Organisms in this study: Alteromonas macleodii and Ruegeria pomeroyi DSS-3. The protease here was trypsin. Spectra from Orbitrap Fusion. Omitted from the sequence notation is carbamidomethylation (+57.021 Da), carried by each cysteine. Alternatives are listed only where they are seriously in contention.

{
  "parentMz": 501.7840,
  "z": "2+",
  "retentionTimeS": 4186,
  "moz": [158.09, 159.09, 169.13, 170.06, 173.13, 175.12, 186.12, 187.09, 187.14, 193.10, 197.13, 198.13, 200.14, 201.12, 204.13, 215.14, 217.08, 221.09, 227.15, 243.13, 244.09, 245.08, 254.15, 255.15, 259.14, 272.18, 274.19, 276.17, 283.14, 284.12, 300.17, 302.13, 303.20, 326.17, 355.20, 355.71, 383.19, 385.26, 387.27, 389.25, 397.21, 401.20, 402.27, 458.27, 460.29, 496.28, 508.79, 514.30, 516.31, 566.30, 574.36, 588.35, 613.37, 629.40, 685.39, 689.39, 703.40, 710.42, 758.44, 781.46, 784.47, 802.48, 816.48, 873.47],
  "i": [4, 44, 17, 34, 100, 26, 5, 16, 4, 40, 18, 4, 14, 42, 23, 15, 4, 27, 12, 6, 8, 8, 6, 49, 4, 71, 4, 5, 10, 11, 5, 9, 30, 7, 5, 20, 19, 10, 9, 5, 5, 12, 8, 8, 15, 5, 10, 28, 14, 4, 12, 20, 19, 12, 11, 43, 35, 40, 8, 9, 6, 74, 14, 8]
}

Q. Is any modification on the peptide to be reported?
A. Modifications to report: none.

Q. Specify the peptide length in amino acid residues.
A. The peptide is 9 residues long.

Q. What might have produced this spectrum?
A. WIEATVVGK
Chance of being right: 0.99

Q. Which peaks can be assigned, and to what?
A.
ion	m/z
Imm-W	159.09
y2-H2O	186.12
y2	204.13
a2	272.18
EAT-H2O internal	284.12
b2	300.17
EAT internal	302.13
y3	303.20
EATV internal	401.20
y4	402.27
y6	574.36
y7-H2O	685.39
y7	703.40
y8	816.48
Apparently also in the isolation window: GADELELVR (2+), giving y1 175.12, b3 244.09, y2 274.19, y3 387.27, y4 516.31, y5 629.40, y6 758.44, y7 873.47